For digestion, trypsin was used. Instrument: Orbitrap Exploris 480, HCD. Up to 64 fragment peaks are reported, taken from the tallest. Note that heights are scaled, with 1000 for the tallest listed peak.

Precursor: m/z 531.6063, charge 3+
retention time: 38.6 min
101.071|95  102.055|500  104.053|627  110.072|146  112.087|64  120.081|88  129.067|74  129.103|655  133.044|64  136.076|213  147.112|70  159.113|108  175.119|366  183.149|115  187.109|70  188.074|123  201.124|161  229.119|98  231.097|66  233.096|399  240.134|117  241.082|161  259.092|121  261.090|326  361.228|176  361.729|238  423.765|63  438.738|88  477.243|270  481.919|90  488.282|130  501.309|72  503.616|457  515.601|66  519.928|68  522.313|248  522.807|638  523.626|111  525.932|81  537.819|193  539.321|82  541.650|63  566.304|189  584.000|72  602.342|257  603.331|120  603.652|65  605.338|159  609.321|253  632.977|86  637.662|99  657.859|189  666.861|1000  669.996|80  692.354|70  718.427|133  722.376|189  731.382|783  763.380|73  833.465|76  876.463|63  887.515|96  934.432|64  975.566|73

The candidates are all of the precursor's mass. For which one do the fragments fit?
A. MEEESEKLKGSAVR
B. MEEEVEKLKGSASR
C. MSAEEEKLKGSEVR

Pick B, MEEEVEKLKGSASR. Looking at matched b and y ions, we get 6 for A, 12 for B and 2 for C.

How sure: very high
Peaks accounted for: y12++ = 666.861, y13++ = 731.382, immonium M = 104.053, immonium E = 102.055, a2 = 233.096, y1 = 175.119, b2 = 261.090, y5 = 477.243, y11++ = 602.342, y10++ = 537.819, y13-H2O++ = 722.376, y12-H2O++ = 657.859, internal EE-H2O = 241.082, internal EV-CO = 201.124, y6 = 605.338, y7 = 718.427, y9++ = 488.282, internal EE = 259.092, internal EV = 229.119, precursor-NH3+++ = 525.932, y9 = 975.566, internal EE-CO = 231.097, immonium R-NH3 = 112.087, y8++ = 423.765